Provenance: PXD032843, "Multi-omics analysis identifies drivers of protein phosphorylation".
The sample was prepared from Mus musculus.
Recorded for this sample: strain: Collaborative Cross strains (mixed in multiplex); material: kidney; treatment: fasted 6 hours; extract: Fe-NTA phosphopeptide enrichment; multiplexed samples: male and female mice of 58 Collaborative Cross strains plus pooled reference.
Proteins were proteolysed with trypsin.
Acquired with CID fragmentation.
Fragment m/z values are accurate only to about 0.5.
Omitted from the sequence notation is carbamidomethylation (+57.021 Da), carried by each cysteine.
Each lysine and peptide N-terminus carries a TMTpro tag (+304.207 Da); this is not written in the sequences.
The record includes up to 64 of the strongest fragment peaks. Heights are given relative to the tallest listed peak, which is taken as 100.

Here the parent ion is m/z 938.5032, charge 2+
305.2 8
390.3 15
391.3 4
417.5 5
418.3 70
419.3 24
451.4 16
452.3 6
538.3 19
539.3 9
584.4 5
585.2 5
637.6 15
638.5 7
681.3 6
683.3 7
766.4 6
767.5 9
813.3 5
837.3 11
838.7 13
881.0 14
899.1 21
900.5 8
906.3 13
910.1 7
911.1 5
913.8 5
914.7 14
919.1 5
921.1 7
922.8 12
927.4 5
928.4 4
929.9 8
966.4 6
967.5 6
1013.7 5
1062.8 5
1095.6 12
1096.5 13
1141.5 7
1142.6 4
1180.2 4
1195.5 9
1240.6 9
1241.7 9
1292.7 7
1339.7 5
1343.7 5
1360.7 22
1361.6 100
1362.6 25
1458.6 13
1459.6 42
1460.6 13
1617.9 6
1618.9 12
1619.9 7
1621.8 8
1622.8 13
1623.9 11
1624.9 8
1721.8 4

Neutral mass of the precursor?
1874.992 Da, the result of (m/z minus 1.00728) times 2.

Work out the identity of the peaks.
m/z 390.3: a1
m/z 418.3: b1
m/z 419.3: b1+i
m/z 451.4: y1
m/z 452.3: y1+i
m/z 538.3: y2
m/z 539.3: y2+i
m/z 584.4: b3-H3PO4
m/z 637.6: y3
m/z 638.5: y3+i
m/z 683.3: b4-H3PO4
m/z 766.4: y4
m/z 837.3: y5
m/z 966.4: y6
m/z 1095.6: y7
m/z 1141.5: b8-H3PO4
m/z 1142.6: b8-H3PO4+i
m/z 1240.6: b9-H3PO4
m/z 1343.7: y9-H2O
m/z 1360.7: y10-H3PO4
m/z 1361.6: y9
m/z 1362.6: y9+i
m/z 1458.6: y10

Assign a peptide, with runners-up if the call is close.
LPS[+79.9663]VEEAEVSK
Probability correct: 0.99

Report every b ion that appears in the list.
b1.